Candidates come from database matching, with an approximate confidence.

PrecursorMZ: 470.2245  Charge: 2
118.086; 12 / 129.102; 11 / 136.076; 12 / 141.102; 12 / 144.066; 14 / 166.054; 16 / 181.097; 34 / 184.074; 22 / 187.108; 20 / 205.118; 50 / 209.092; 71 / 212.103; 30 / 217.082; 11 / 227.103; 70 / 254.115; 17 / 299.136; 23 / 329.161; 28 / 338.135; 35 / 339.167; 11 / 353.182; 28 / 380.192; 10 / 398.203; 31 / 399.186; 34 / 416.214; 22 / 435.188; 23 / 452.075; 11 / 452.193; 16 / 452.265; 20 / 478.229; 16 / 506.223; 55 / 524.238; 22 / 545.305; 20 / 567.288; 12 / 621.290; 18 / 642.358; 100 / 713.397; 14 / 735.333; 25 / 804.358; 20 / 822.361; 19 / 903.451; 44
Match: EPEPAPNSV
Posterior probability: 99%
Competing matches: -
PTMs: none
Formula: C40H62N10O16
Calculated monoisotopic mass: 938.4345 Da
Precursor error: -0.1 ppm
Cleavages seen: 5 of 8
Protein: Transcription cofactor vestigial-like protein 4 (VGLL4, Q14135)
Position in protein: 223-231
Species: Homo sapiens
Neutral mass: 938.434 Da
Fragment assignments:
118.086,y1
187.108,y2-H2O
205.118,y2
209.092,b2-H2O
212.103,internal-PN
227.103,b2
299.136,internal-PNS
338.135,b3-H2O
380.192,internal-PAPN
398.203,y4-H2O
399.186,y4-NH3
416.214,y4
435.188,b4-H2O
506.223,b5-H2O
524.238,b5
621.290,b6
735.333,b7
804.358,b8-H2O
822.361,b8

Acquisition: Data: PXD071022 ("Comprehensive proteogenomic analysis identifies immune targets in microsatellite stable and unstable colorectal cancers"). Sample origin: Homo sapiens. Conditions of this sample: material: primary tumor tissue (rectum); clinical group: rectum adenocarcinoma; extract: HLA class I peptides (W6/32 immunoprecipitation). Prep note: protease digestion skipped. The spectra were recorded on Orbitrap Ascend.